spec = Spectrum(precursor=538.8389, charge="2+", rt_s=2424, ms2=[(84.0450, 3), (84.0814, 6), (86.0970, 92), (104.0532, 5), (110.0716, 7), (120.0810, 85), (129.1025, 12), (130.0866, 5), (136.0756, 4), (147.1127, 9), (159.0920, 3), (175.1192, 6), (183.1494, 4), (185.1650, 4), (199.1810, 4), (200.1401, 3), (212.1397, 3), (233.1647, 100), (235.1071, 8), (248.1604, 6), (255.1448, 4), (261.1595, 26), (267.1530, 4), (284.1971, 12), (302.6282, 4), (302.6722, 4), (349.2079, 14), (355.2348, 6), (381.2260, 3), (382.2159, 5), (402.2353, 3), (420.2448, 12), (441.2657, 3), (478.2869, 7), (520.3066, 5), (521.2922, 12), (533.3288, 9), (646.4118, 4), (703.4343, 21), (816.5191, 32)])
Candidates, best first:
1) FILGLLATTK [high]
Molecular formula: C52H89N11O13 | Theoretical neutral mass: 1075.6641 Da | Mass error: -0.8 ppm | Bond coverage: 8 of 9 | Organism: Echinococcus multilocularis | Stretches of unproven order: F1-I2
Explained peaks: 84.0814 (imm(K-17)), 86.0970 (imm(L/I)), 120.0810 (imm(F)), 129.1025 (y1-18), 130.0866 (y1-17), 147.1127 (y1), 233.1647 (a2), 248.1604 (y2), 261.1595 (b2), 284.1971 (internal ILG), 349.2079 (y3), 355.2348 (internal GLLA), 402.2353 (y4-18), 420.2448 (y4), 533.3288 (y5), 646.4118 (y6), 703.4343 (y7), 816.5191 (y8)

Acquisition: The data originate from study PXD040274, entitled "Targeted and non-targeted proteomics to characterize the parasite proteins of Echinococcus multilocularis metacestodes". Sample origin: Echinococcus multilocularis. The protein sample was treated with trypsin for digestion. The technique used to fragment the peptides was HCD.